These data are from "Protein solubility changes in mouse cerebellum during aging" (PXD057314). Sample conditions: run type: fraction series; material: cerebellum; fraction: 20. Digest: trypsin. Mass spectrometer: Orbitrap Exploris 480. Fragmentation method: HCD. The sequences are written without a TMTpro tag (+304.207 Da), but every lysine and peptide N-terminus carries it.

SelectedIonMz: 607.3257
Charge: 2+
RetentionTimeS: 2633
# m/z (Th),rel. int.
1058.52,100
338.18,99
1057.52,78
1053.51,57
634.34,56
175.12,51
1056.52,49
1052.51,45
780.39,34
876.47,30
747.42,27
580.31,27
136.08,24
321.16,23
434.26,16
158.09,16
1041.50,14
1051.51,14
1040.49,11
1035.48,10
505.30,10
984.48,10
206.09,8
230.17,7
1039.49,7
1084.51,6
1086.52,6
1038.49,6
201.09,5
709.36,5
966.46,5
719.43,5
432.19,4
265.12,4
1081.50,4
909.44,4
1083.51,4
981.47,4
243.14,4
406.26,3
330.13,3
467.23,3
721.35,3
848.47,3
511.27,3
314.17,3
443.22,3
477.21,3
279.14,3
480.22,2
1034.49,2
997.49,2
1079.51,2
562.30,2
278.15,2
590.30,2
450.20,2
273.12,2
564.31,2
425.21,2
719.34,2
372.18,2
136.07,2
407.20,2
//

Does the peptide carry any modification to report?
No, none to report.

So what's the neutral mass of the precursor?
The neutral mass is 1212.637 Da, from (m/z − 1.00728) × 2.

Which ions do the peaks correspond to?
175.12 = y1, 338.18 = y2, 467.23 = y3, 580.31 = y4, 709.36 = y5, 780.39 = y6, 434.26 = b1, 505.30 = b2, 634.34 = b3, 747.42 = b4, 876.47 = b5, 158.09 = y1-NH3, 321.16 = y2-NH3, 450.20 = y3-NH3, 562.30 = y4-H2O, 406.26 = a1, 719.43 = a4, 848.47 = a5, 201.09 = int AE, 243.14 = int EI, 314.17 = int AEI, 372.18 = int EIE, 443.22 = int AEIE, 136.08 = Imm-Y

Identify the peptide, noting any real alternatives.
EAEIEYR [0.99]

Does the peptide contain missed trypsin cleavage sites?
None.

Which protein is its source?
Proton-coupled zinc antiporter SLC30A9, mitochondrial (Slc30a9, Q5IRJ6), residues 195 to 201.